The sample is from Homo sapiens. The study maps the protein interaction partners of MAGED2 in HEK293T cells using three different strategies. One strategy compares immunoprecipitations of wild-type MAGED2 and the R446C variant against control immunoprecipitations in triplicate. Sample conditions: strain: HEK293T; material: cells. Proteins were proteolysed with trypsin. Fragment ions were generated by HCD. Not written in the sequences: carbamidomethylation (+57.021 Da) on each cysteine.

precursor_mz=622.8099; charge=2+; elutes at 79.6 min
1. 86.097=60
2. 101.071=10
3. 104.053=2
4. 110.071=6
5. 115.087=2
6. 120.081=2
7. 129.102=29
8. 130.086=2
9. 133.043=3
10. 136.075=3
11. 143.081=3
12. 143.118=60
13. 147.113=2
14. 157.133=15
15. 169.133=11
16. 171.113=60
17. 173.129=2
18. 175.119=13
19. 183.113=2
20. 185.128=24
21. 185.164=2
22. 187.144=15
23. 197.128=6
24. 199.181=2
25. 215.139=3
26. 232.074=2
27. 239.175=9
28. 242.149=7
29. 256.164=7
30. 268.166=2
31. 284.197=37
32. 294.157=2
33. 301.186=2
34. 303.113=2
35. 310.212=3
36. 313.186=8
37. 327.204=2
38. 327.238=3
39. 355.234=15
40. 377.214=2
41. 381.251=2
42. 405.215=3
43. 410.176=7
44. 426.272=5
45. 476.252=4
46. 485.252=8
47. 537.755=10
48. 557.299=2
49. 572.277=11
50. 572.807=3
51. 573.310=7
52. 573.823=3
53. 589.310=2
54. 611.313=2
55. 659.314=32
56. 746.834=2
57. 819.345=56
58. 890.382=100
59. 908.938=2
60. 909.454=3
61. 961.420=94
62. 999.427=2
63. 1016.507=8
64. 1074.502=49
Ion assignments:
86.097: L/I immonium
115.087: AA-CO internal
120.081: F immonium
133.043: C(cam) immonium
136.075: Y immonium
143.081: AA internal
143.118: a2
157.133: LA-CO internal
171.113: b2
175.119: y1
185.128: LA internal
232.074: AC internal
256.164: LAA internal
284.197: b3
303.113: AAC internal
327.238: a4
355.234: b4
410.176: y6++
426.272: b5
485.252: y3
537.755: y9++
572.277: y4
659.314: y5
819.345: y6
890.382: y7
961.420: y8
1074.502: y9
Candidate sequences:
* AVLAACSSYFR, 99%
Matched intensity: 80%; Bonds covered: 8 of 10; From protein: Zinc finger and BTB domain-containing protein 1 (ZBTB1, Q9Y2K1); Position in protein: 40-50; Neutral mass: 1243.605 Da; Order not shown by the fragments: A1-V2, Y9-F10